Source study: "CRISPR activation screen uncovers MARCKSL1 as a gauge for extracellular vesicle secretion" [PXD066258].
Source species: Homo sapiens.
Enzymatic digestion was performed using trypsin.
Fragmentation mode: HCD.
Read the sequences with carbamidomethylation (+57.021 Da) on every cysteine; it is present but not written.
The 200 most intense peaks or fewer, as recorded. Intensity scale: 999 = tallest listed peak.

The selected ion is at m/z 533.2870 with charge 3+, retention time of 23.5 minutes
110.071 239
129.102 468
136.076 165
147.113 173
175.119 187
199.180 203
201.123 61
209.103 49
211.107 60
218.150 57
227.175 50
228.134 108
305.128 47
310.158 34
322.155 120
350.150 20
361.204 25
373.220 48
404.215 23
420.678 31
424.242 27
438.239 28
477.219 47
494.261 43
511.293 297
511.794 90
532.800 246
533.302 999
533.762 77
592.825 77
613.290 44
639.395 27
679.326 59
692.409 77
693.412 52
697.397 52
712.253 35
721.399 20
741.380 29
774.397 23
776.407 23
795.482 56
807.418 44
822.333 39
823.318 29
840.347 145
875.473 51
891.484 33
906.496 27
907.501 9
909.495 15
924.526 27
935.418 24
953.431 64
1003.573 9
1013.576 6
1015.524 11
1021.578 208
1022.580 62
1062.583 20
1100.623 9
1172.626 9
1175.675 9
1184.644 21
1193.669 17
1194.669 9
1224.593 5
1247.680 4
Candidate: VQWYPEGVKQHVK
Estimated probability: 99%
Modified residues: none | Precursor mass error: -1.3 ppm | Explained intensity: 31% | Protein match: (E3-independent) E2 ubiquitin-conjugating enzyme (UBE2O, Q9C0C9) | Location: 124-136 | Stretches of unproven order: V1-Q2, G7-V8, K9-V12
Peaks accounted for: y1 +K (147.11), y5 (639.40), y7 +GV (795.48), y8 +E (924.53), y9 +P (1021.58), y10 +Y (1184.64), y10(2+) (592.83), b2 +VQ (228.13), y1-H2O (129.10), y9-H2O (1003.57), y12-NH3(2+) (741.38), b2-NH3 (211.11), immonium H (110.07), immonium Y (136.08), y9 iso1 (1022.58)